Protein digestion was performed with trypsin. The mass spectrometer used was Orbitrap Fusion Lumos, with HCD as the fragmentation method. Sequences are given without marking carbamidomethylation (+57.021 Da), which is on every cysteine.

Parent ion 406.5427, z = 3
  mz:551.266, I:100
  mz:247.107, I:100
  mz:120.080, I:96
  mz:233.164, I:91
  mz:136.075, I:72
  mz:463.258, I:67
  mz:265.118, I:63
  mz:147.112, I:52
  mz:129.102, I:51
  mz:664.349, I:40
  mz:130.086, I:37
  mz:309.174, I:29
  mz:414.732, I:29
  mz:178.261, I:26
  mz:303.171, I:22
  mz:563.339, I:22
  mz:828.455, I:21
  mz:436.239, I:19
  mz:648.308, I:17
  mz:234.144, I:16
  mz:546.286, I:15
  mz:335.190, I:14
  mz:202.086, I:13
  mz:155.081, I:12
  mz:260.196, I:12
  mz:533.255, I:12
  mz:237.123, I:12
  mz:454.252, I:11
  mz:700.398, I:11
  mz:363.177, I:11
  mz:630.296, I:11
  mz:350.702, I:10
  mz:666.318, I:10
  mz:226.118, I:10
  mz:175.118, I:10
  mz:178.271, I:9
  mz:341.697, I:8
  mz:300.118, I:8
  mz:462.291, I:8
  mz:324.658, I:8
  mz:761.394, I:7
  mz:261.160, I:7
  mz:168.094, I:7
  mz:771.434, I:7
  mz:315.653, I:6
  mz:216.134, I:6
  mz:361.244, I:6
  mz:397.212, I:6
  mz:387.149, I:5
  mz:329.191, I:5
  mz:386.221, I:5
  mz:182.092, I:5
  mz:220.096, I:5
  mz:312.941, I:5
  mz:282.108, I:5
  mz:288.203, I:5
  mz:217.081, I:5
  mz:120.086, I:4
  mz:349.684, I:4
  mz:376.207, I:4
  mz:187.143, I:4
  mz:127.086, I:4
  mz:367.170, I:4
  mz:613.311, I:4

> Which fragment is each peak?
129.10: y1-H2O, 130.09: y1-NH3, 136.08: immonium Y, 147.11: y1, 226.12: internal-PGA, 260.20: y2, 265.12: a2, 309.17: y9+++, 341.70: y6-H2O++, 350.70: y6++, 361.24: y3, 363.18: internal-PGAH, 367.17: internal-GAHT, 386.22: y7++, 414.73: y8++, 454.25: y9-H2O++, 462.29: y4, 463.26: y9++, 563.34: y5, 700.40: y6, 771.43: y7, 828.46: y8

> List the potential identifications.
EYPGAHTTTIK, very strong